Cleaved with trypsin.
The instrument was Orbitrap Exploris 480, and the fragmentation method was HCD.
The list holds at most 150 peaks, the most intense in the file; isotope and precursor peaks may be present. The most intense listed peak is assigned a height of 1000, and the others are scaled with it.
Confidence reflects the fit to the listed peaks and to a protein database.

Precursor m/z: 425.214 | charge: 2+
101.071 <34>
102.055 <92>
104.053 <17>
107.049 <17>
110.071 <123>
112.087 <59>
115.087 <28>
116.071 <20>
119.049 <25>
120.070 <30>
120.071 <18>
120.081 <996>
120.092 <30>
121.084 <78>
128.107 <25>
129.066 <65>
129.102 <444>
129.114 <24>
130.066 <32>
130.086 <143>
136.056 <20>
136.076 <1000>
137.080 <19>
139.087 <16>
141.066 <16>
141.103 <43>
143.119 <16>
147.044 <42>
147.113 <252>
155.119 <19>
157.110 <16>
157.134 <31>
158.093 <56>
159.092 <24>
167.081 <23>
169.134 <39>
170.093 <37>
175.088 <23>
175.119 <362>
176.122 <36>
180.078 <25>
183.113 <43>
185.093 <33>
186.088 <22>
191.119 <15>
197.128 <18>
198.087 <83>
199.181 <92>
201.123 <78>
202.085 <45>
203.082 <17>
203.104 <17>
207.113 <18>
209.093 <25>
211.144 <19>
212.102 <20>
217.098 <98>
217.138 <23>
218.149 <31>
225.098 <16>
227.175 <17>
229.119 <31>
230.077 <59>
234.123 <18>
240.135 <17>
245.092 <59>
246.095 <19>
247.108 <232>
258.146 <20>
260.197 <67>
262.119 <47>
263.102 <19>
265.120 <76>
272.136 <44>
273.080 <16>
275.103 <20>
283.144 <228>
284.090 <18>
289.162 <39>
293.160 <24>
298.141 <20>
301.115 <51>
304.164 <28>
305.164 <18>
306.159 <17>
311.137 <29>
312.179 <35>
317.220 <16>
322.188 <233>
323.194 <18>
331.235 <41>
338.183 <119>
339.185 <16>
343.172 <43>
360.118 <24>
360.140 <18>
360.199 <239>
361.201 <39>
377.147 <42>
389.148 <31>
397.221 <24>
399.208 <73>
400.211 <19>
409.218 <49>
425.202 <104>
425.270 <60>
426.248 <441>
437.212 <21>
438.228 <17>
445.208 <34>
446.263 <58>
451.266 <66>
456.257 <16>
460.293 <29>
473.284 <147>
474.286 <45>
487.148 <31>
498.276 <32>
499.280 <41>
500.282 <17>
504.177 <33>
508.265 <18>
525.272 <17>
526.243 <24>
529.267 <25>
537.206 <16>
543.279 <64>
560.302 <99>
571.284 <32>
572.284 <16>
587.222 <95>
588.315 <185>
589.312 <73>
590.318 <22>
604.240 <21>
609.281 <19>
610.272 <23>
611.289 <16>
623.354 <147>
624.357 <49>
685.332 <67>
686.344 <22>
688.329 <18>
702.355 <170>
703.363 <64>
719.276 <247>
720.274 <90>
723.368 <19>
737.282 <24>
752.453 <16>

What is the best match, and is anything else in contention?
* FNDIANR (99%)

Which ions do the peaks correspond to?
imm(F) 120.081
y_1 175.119
y_3 360.199
y_5 588.315
y_6 702.355
y_4 473.284
imm(F) M+1 121.084
y_5 M+1 589.312
y_6-NH3 685.332
y_6 M+1 703.363
b_2-NH3 245.092
imm(R-NH3) 112.087
y_1-NH3 158.093
b_2 262.119
y_4 M+1 474.286
y_2-NH3 272.136
y_3-NH3 343.172
b_3 377.147
y_2 289.162
y_3 M+1 361.201
y_1 M+1 176.122
y_5-NH3 571.284
imm(R) 129.114
b_3-NH3 360.118
y_5 M+2 590.318
b_2-NH3 M+1 246.095
a_2 234.123
y_4-NH3 456.257
y_1-H2O 157.110
y_5-NH3 M+1 572.284

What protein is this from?
Golgi SNAP receptor complex member 1 (101743225, A0A8R1WKJ6), residues 181 to 187.